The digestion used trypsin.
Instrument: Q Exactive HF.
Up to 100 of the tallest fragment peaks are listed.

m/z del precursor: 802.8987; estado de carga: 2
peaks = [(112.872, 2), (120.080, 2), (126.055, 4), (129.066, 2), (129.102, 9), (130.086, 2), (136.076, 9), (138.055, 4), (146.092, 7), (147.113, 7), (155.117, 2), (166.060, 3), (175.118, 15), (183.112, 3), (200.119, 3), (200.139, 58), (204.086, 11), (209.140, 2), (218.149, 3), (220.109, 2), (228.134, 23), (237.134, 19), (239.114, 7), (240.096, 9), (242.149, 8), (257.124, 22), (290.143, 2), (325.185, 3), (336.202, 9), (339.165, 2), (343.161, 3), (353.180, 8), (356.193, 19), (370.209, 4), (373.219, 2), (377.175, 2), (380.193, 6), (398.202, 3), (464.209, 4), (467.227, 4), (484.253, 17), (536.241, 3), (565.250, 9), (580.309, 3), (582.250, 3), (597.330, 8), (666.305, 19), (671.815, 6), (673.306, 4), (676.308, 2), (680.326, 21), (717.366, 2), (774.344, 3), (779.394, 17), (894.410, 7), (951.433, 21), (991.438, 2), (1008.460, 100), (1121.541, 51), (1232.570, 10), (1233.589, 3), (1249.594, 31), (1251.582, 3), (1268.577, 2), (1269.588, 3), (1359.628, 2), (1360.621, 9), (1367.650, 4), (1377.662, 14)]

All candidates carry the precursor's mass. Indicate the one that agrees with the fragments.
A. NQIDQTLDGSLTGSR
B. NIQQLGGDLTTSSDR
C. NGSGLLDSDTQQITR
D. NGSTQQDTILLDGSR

Option: B; peptide: NIQQLGGDLTTSSDR. Ion types: b and y; matched: 3 for A, 17 for B, 2 for C and 2 for D.

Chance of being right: 0.99
What each peak is: y10+ 1008.460, a2+ 200.139, y11+ 1121.541, y12+ 1249.594, b2+ 228.134, QQ internal 257.124, y9+ 951.433, y13-H2O++ 680.326, b3+ 356.193, y6+ 666.305, b4+ 484.253, y7+ 779.394, y1+ 175.118, y13+ 1377.662, y12-NH3+ 1232.570, y5+ 565.250, y13-NH3+ 1360.621, IQ internal 242.149, b5+ 597.330, y8+ 894.410, y4+ 464.209, b4-NH3+ 467.227, IQQ internal 370.209, b5-NH3+ 580.309, LGGD internal 343.161, y13-H2O+ 1359.628, y3+ 377.175, y10-NH3+ 991.438, y2+ 290.143, b3-NH3+ 339.165